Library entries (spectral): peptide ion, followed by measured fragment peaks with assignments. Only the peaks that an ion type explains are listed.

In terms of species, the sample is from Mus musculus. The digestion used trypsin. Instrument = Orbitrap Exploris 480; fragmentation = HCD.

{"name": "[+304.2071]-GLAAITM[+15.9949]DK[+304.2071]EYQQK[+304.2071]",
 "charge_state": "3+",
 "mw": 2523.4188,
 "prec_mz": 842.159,
 "peak_mz": [305.217, 362.238, 447.330, 451.324, 475.324, 546.362, 562.357, 579.386, 617.400, 690.416, 702.489, 707.445, 716.433, 730.484, 820.820, 821.155, 831.534, 870.509, 999.554, 1029.602, 1093.598, 1528.885],
 "abundance": [63, 17, 15, 100, 30, 56, 17, 17, 71, 19, 15, 21, 25, 50, 47, 82, 13, 28, 20, 23, 12, 12],
 "label": ["intact tag", "b1", "a2", "y1", "b2", "b3", "y2-NH3", "y2", "b4", "y3-NH3", "a5", "y3", "y6++", "b5", "p-CH4SO+++", "p-CH4SO+++ iso1", "b6", "y4", "y5", "b8-CH4SO", "b8", "y7-H2O"]}
Estimated confidence: 0.90

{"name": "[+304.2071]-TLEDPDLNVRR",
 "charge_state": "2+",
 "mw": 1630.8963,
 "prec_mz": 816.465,
 "peak_mz": [175.121, 305.216, 406.266, 440.217, 483.308, 519.351, 640.393, 648.395, 657.421, 695.390, 763.423, 851.492, 852.477, 869.503, 975.505],
 "abundance": [89, 7, 21, 6, 9, 7, 14, 11, 32, 31, 100, 14, 27, 65, 13],
 "label": ["y1", "intact tag", "b1", "PDLN internal", "LNVR internal", "b2", "y5-NH3", "b3", "y5", "PDLNVR internal", "b4", "y7-H2O", "y7-NH3", "y7", "b6"]}
Estimated confidence: 0.99

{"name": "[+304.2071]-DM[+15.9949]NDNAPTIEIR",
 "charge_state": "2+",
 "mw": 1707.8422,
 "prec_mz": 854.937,
 "peak_mz": [158.094, 175.120, 288.206, 305.218, 392.251, 420.245, 728.435, 732.354, 799.475, 822.935, 846.397, 913.518, 917.437, 1125.565, 1225.628],
 "abundance": [16, 100, 99, 26, 28, 58, 39, 24, 14, 33, 15, 88, 42, 15, 27],
 "label": ["y1-NH3", "y1", "y2", "intact tag", "a1", "b1", "y6", "b4-CH4SO", "y7", "p-CH4SO++", "b5-CH4SO", "y8", "b6-CH4SO", "y10-NH3", "y11-CH4SO"]}
Estimated confidence: 0.99